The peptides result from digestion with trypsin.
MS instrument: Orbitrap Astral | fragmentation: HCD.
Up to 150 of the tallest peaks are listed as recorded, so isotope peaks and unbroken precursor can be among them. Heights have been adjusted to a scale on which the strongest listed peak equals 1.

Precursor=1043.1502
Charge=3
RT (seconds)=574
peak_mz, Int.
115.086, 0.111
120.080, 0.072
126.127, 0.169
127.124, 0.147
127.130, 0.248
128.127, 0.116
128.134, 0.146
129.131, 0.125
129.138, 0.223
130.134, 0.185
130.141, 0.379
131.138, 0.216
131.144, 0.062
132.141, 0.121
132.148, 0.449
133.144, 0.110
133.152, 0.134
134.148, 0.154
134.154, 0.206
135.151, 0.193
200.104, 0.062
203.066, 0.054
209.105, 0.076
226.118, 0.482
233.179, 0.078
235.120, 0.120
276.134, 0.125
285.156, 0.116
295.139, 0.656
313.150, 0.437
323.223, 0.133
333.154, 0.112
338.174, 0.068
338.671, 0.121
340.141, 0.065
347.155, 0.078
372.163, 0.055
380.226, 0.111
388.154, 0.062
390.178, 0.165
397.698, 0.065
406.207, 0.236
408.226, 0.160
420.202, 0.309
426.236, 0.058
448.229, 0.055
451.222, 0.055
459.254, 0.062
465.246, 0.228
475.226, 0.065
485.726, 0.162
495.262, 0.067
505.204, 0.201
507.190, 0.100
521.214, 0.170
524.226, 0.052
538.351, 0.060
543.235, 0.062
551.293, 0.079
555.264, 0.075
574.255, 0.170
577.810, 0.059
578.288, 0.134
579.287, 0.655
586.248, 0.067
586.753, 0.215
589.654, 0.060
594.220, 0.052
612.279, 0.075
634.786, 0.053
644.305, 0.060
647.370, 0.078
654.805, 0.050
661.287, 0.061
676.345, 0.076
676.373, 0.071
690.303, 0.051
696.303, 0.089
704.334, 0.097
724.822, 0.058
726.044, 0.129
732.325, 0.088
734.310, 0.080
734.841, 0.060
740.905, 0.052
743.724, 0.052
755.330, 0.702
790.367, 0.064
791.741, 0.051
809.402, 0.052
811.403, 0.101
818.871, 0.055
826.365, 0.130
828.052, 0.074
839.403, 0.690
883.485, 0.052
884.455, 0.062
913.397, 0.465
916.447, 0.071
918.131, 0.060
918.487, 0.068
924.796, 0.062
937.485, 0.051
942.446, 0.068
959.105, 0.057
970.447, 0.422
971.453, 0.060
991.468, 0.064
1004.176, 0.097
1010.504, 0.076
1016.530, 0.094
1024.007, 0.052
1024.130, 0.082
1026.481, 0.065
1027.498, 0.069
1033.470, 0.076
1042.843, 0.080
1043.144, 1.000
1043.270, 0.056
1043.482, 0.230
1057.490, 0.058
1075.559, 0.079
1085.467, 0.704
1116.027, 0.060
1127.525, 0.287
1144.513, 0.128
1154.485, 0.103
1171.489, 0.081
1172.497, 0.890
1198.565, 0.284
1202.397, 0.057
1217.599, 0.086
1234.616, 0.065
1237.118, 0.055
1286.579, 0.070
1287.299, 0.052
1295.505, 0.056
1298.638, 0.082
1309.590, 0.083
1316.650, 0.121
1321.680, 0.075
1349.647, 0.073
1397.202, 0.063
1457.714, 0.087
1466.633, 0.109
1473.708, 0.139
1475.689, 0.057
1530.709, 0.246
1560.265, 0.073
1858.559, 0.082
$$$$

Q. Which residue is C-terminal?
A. Tyrosine [Y].

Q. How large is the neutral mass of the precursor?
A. 3126.429 Da, calculated as (m/z − 1.00728) × 3.

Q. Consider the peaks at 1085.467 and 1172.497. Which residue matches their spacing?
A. For a gap of 87.030, the match is serine (S), with residue mass 87.032.

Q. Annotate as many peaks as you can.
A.
- F immonium, 120.08
- reporter, 126.13
- reporter, 127.12
- reporter, 127.13
- reporter, 128.13
- reporter, 128.13
- reporter, 129.13
- reporter, 129.14
- reporter, 130.13
- reporter, 130.14
- reporter, 131.14
- reporter, 131.14
- reporter, 132.14
- reporter, 132.15
- reporter, 133.14
- reporter, 133.15
- reporter, 134.15
- reporter, 134.15
- reporter, 135.15
- internal QA, 200.10
- internal DS, 203.07
- internal PQ, 226.12
- internal PH, 235.12
- internal FQ, 276.13
- internal SPQ-H2O, 295.14
- internal SPQ, 313.15
- internal GFQ, 333.15
- internal MHA, 340.14
- y3-H2O, 372.16
- y3, 390.18
- internal PQSI, 426.24
- b1, 465.25
- internal PYMD, 507.19
- y4, 521.21
- a2, 551.29
- y10-H2O++, 555.26
- internal PHMHA, 574.26
- b2, 579.29
- internal PYMDS, 594.22
- y12-H2O++, 654.81
- b3, 676.35
- y6, 755.33
- a4, 811.40
- y7, 826.37
- b4, 839.40
- y8, 913.40
- a5, 942.45
- b5, 970.45
- b5 13C, 971.45
- y9, 1026.48
- p+++, 1043.14
- p+++ 13C, 1043.48
- b6, 1085.47
- y10, 1127.53
- a7, 1144.51
- b7-H2O, 1154.49
- b7, 1172.50
- y11, 1198.57
- y12-NH3, 1309.59
- b10-H2O, 1466.63
- y13, 1473.71
- y14, 1530.71

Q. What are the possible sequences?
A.
- (tmtpro)-C(cam)NPYMDSPQSIGFQATISAPHMHAY (confidence 0.99)

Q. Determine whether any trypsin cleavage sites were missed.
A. None present.

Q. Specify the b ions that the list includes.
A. b1, b2, b3, b4, b5, b6 and b7.

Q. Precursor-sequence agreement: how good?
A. Expected m/z 1043.1514; deviation -1.1 ppm.